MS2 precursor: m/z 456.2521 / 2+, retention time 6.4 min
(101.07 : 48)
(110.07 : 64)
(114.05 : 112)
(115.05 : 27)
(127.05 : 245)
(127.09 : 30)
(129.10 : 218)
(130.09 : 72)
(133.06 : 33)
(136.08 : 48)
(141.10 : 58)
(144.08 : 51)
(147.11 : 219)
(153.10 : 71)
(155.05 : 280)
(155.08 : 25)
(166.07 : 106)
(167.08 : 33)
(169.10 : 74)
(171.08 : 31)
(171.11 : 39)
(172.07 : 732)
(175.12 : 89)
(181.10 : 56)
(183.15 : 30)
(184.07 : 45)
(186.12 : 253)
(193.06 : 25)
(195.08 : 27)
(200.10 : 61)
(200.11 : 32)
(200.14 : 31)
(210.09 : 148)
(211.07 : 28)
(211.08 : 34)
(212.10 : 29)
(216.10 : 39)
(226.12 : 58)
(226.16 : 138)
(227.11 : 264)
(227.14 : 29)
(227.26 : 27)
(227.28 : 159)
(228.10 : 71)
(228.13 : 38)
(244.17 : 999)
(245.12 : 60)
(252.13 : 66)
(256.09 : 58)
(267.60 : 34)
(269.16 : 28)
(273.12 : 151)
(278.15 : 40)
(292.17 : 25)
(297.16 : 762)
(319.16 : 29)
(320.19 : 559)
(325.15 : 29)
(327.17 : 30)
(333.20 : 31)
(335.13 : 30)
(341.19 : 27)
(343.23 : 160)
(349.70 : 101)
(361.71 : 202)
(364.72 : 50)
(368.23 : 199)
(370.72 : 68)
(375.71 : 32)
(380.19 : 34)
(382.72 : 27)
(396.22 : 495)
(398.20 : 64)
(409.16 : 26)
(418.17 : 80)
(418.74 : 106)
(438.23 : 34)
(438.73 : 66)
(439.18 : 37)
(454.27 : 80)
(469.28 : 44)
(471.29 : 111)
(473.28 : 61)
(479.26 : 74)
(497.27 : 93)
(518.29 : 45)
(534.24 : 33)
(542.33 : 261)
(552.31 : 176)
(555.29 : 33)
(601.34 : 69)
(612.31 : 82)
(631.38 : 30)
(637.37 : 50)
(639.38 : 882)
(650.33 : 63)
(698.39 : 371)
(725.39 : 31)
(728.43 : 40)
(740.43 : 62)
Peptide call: GNTPAQVPK
P(correct): 99%
Elemental formula: C39H66N12O13 | Theoretical neutral mass: 910.4872 Da | Matched intensity: 61% | Bond coverage: 7 of 8 | Neutral mass: 910.490 Da | Residues whose order the peaks leave open: G1-N2
Ions assigned:
147.11,y1
244.17,y2
343.23,y3
471.29,y4
542.33,y5
639.38,y6
320.19,y6 2+
740.43,y7
370.72,y7 2+
172.07,b2
273.12,b3
129.10,y1-H2O
130.09,y1-NH3
226.16,y2-H2O
227.14,y2-NH3
454.27,y4-NH3
361.71,y7-H2O 2+
418.74,y8-H2O 2+
155.05,b2-NH3
256.09,b3-NH3
650.33,b7-H2O
144.08,a2
245.12,a3
141.10,int PA-CO
169.10,int PA
200.10,int AQ
200.14,int QV-CO
216.10,int NT
228.13,int QV
297.16,int PAQ
396.22,int PAQV
398.20,int TPAQ
101.07,Q immonium

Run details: The proteins were cleaved with trypsin. Peptides were fragmented with HCD.